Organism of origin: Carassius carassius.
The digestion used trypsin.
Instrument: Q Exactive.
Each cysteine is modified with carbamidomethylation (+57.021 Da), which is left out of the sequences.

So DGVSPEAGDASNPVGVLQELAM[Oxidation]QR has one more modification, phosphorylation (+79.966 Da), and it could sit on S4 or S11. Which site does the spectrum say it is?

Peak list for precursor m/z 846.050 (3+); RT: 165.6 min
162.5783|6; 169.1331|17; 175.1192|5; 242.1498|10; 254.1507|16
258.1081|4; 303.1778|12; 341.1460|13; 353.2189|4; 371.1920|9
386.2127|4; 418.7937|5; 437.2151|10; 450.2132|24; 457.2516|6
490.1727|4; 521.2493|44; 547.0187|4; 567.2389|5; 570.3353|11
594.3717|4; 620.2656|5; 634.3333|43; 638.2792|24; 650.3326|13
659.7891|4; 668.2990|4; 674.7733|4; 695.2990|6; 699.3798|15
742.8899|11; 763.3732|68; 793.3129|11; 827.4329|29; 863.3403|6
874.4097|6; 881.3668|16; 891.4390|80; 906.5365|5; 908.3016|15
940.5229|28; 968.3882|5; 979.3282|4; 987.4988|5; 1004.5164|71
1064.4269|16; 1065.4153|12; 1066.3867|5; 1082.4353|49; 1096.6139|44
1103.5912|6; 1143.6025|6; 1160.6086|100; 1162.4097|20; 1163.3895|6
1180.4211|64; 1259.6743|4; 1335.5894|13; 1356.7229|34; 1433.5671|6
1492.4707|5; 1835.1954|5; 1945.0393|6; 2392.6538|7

It is S4, and not S11, that fits b9 at 908.3016 and b10 at 979.3282. The peptide is DGVS[Phospho]PEAGDASNPVGVLQELAM[Oxidation]QR; the site is S4.

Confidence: high
Peak identities:
mz,ion
175.12,y1 +R
303.18,y2 +Q
450.21,y3 +M[Oxidation]
521.25,y4 +A
634.33,y5 +L
763.37,y6 +E
891.44,y7 +Q
1004.52,y8 +L
1103.59,y9 +V
1160.61,y10 +G
1259.67,y11 +V
1356.72,y12 +P
908.30,b9
979.33,b10 +A
1066.39,b11 +S
1180.42,b12 +N
1433.57,b15 +PVG
386.21,y3-CH4SO
457.25,y4-CH4SO
570.34,y5-CH4SO
699.38,y6-CH4SO
827.43,y7-CH4SO
874.41,y7-NH3
437.22,y7-H2O^2+
940.52,y8-CH4SO
987.50,y8-NH3
1096.61,y10-CH4SO
341.15,b4-H3PO4
567.24,b6-H3PO4
638.28,b7-H3PO4
695.30,b8-H3PO4
881.37,b10-H3PO4
968.39,b11-H3PO4
1082.44,b12-H3PO4
1162.41,b12-H2O
1163.39,b12-NH3
1335.59,b15-H3PO4
242.15,LQ internal
254.15,PVG internal
258.11,QE internal
353.22,PVGV internal
371.19,LQE internal